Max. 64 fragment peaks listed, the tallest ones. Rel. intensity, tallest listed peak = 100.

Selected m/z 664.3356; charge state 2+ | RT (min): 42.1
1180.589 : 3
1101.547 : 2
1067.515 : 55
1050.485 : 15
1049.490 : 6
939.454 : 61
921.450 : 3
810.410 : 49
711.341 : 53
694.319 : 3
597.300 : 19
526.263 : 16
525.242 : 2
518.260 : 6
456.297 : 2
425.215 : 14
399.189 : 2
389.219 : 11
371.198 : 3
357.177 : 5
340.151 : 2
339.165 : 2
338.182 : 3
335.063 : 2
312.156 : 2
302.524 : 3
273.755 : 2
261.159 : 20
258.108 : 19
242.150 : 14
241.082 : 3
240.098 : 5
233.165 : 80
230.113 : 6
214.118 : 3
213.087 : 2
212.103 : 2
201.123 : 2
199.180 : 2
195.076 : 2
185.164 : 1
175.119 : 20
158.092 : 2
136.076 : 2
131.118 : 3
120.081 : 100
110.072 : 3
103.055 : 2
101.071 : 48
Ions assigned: 120.081 -> imm. F, 233.165 -> a2, 939.454 -> y8, 1067.515 -> y9, 711.341 -> y6, 810.410 -> y7, 101.071 -> imm. Q, 261.159 -> b2, 175.119 -> y1, 258.108 -> int. QE, 597.300 -> y5, 526.263 -> y4, 1050.485 -> y9-NH3, 425.215 -> y3, 242.150 -> int. LQ, 389.219 -> b3, 230.113 -> int. QE-CO, 518.260 -> b4, 240.098 -> int. QE-H2O, 357.177 -> int. QEV, 694.319 -> y6-NH3, 1180.589 -> y10, 214.118 -> int. VN, 921.450 -> y8-H2O, 338.182 -> y2, 136.076 -> imm. Y, 158.092 -> y1-NH3, 339.165 -> int. QEV-H2O
Call: FLQEVNATSYR (0.99)
Precursor mass error: -0.1 ppm; Explained intensity: 93%; Cleavages seen: 10 of 10; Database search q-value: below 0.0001; Measured neutral mass: 1326.657 Da

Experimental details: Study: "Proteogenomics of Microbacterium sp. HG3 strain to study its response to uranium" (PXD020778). Biological source: Microbacterium sp. The sample: strain: HG3. The protease here was trypsin. MS used: Q Exactive HF.